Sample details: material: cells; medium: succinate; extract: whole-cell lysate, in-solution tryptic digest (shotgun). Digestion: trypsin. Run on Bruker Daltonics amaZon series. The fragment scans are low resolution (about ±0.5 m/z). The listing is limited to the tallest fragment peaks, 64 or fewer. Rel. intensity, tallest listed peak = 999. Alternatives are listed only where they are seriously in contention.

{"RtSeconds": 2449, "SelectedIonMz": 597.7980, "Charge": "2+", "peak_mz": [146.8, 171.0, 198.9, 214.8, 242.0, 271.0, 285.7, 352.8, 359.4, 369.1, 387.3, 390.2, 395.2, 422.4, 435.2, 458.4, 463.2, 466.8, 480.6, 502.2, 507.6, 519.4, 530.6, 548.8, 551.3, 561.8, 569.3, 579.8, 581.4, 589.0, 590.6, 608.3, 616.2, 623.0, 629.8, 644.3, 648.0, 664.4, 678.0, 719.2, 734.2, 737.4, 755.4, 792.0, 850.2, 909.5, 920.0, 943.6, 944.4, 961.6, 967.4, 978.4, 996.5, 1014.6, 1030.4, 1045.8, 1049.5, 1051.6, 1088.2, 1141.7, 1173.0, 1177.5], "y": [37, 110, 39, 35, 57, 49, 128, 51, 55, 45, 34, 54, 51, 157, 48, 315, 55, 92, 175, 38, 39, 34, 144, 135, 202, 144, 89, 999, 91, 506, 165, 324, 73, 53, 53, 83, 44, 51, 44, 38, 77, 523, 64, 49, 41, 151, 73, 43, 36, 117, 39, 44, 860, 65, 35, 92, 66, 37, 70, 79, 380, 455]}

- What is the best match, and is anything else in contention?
  1. VVSTAEGEFQK (99%)

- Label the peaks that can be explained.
  422.4 → y3
551.3 → y4
608.3 → y5
737.4 → y6
909.5 → y8
996.5 → y9
387.3 → b4
458.4 → b5
644.3 → b7
978.4 → y9-H2O
569.3 → b6-H2O
755.4 → b8-H2O
359.4 → a4
589.0 → p-H2O++

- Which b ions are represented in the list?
  b4, b5 and b7.

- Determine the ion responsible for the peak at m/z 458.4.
  m/z 458.4 is b5: the first 5 residues (VVSTA), charge 1+.

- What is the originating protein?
  CO-methylating acetyl-CoA synthase (cdhC, A0A975BGZ4), residues 16 to 26.

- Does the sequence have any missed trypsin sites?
  No missed sites.